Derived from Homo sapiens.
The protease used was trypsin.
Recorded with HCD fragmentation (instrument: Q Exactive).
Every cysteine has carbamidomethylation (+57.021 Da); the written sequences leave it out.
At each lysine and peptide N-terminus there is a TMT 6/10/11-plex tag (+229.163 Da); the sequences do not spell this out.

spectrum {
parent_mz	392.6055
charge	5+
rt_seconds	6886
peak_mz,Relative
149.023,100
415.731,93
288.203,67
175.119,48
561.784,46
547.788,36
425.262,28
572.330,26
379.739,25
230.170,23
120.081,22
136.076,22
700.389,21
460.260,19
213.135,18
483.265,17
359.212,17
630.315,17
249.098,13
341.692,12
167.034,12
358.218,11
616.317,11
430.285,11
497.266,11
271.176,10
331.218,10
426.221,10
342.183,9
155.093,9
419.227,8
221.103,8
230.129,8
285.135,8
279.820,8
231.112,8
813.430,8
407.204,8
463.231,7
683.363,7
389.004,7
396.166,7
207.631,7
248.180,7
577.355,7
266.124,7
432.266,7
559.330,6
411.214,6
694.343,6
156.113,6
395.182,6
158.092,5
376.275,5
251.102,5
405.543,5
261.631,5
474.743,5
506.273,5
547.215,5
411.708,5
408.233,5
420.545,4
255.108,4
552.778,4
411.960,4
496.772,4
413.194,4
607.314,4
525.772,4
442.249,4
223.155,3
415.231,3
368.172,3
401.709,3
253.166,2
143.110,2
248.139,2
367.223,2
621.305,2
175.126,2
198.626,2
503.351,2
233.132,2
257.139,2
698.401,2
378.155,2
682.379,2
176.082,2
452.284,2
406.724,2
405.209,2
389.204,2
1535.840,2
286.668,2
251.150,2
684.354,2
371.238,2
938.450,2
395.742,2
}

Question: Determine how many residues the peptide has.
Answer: Its length is 13 residues.

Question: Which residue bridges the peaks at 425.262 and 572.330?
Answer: The residue mass of phenylalanine (F) is 147.068, which matches the gap of 147.068.

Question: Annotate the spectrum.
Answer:
m/z 120.081: imm. F
m/z 136.076: imm. Y
m/z 158.092: y1-NH3
m/z 175.119: y1
m/z 213.135: y3^2+
m/z 223.155: int HL-CO
m/z 230.170: tag ion
m/z 251.150: int HL
m/z 257.139: int FH-CO
m/z 266.124: int HQ
m/z 271.176: y2-NH3
m/z 279.820: y6^3+
m/z 285.135: int FH
m/z 286.668: y4^2+
m/z 288.203: y2
m/z 331.218: a1
m/z 342.183: y5-NH3^2+
m/z 358.218: b4^2+
m/z 359.212: b1
m/z 389.004: prec-H2O^5+
m/z 389.204: prec-NH3^5+
m/z 406.724: b5-H2O^2+
m/z 408.233: y3-NH3
m/z 413.194: int HQF
m/z 415.731: b5^2+
m/z 419.227: y6^2+
m/z 420.545: b8^3+
m/z 425.262: y3
m/z 432.266: a2
m/z 442.249: b2-H2O
m/z 460.260: b2
m/z 463.231: b9^3+
m/z 474.743: y7-H2O^2+
m/z 497.266: b6^2+
m/z 552.778: b7-H2O^2+
m/z 559.330: b3
m/z 561.784: b7^2+
m/z 572.330: y4
m/z 621.305: b8-H2O^2+
m/z 630.315: b8^2+
m/z 683.363: y5-NH3
m/z 694.343: b9^2+
m/z 698.401: b4-NH3
m/z 700.389: y5
m/z 813.430: b5-NH3

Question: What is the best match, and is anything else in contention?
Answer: ETVRDYEHQFHLR
Confidence: near certain
Also possible: -

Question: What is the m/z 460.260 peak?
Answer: mz=460.260; ion=b2; description=the first 2 residues (ET), charge 1+

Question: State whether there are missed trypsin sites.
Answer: 1, located after R4.

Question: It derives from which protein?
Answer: Rab GTPase-binding effector protein 1 (RABEP1, Q15276), residues 123 to 135.

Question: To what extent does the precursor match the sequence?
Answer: The computed m/z is 392.6065; the error is therefore -2.6 ppm.